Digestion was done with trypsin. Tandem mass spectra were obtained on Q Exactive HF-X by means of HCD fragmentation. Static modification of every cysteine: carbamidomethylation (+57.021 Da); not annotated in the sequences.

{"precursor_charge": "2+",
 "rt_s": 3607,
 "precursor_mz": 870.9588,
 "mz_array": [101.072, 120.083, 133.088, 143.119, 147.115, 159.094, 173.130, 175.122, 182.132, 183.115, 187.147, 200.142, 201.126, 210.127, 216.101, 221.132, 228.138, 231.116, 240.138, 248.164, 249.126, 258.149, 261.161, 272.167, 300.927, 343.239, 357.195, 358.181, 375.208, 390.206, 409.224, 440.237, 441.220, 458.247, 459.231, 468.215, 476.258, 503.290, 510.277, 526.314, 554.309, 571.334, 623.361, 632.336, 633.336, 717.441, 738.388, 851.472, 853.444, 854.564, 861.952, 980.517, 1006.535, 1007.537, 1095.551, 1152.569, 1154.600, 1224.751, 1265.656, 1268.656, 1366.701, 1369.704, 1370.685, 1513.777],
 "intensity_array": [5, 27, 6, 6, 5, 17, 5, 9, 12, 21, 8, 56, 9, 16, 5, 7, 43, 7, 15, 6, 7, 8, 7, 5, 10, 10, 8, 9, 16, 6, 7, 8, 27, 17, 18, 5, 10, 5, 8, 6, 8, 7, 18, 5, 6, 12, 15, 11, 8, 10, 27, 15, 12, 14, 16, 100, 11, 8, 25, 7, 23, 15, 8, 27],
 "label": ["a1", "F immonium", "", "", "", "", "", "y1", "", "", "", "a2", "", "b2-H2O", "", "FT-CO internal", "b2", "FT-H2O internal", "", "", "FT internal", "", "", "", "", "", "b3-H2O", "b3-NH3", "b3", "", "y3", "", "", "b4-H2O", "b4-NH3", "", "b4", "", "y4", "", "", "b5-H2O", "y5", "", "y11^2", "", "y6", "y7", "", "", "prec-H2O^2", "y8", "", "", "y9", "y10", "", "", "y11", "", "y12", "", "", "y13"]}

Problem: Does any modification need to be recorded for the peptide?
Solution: None to report.

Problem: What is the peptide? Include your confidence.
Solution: QVFTIGDEIDLTSFR
Estimated confidence: 99%
Not ruled out: none in contention
Probable co-eluting peptide: VTGITNFGAFVELEGGK (2+, m/z 869.97): y1 147.12, b2 201.13, b3 258.15, y3 261.16, y4 390.21, y5 503.29, y6 632.34, y10 1006.54